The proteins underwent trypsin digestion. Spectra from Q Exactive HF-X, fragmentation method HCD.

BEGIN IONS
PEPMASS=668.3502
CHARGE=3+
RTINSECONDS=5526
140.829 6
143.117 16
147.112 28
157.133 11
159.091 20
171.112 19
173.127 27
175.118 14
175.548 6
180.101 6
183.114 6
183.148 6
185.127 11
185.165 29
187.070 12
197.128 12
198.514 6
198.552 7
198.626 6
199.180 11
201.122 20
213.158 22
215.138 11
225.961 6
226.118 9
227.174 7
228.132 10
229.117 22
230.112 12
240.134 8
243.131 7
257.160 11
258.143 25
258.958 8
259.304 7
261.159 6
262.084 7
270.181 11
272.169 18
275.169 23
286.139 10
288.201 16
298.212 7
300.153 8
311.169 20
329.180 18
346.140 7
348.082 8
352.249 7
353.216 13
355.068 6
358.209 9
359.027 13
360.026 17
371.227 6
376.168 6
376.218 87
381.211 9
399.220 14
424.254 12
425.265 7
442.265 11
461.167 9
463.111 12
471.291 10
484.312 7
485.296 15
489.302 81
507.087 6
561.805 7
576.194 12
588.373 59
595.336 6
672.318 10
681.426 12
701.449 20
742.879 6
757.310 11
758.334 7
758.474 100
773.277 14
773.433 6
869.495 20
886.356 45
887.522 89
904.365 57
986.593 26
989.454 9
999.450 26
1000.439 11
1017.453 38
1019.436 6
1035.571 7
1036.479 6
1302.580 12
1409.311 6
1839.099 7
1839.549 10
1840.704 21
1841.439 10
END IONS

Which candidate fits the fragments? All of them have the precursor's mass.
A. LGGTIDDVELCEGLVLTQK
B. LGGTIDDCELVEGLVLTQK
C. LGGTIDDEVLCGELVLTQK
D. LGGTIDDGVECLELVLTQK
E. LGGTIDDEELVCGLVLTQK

The answer is B.

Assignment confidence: near certain
Assignments: 147.11 = y1+ +K; 275.17 = y2+ +Q; 376.22 = y3+ +T; 489.30 = y4+ +L; 588.37 = y5+ +V; 701.45 = y6+ +L; 758.47 = y7+ +G; 887.52 = y8+ +E; 986.59 = y9+ +V; 171.11 = b2+ +LG; 228.13 = b3+ +G; 329.18 = b4+ +T; 442.27 = b5+ +I; 672.32 = b7+ +DD; 904.37 = b9+ +CE; 1017.45 = b10+ +L; 1302.58 = b13+ +VEG; 257.16 = y2-H2O+; 258.14 = y2-NH3+; 358.21 = y3-H2O+; 180.10 = y3-NH3++; 471.29 = y4-H2O+; 371.23 = y7-NH3++; 869.50 = y8-H2O+; 311.17 = b4-H2O+; 424.25 = b5-H2O+; 757.31 = b8-H2O+; 886.36 = b9-H2O+; 999.45 = b10-H2O+; 143.12 = a2+; 989.45 = a10+; 185.17 = internal LV-CO; 187.07 = internal EG; 197.13 = internal TI-H2O; 201.12 = internal ID-CO; 213.16 = internal LV; 215.14 = internal TI; 229.12 = internal ID; 230.11 = internal TQ; 243.13 = internal EL; 270.18 = internal GLV; 286.14 = internal VEG; 300.15 = internal EGL; 346.14 = internal CEL; 348.08 = internal DCE; 399.22 = internal LVEG; 461.17 = internal DCEL; 463.11 = internal DDCE